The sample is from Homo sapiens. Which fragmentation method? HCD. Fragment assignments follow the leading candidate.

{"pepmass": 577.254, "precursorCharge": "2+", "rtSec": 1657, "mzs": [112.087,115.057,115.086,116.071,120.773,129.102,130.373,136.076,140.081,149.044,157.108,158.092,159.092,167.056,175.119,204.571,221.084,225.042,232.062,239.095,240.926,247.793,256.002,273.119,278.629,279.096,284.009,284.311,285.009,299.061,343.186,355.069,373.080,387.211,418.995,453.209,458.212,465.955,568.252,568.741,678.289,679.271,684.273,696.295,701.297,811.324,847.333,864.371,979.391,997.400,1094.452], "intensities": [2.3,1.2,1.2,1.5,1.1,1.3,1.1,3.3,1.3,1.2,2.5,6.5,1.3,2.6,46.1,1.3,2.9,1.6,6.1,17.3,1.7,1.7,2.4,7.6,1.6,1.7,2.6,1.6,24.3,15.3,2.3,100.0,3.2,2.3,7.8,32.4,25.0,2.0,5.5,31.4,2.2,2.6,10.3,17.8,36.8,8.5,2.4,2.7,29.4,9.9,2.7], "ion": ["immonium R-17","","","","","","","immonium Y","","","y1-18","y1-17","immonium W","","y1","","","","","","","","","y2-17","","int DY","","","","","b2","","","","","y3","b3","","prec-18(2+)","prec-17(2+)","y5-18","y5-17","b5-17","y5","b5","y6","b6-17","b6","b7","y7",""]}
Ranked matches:
#1 RWDQDYDR (99%)
Modifications: none; Matched intensity: 58%; Protein: Twinfilin-2 (TWF2, Q6IBS0); Location: 48-55; Protein's organism: Homo sapiens; Residues the ladder does not order: Q4-D5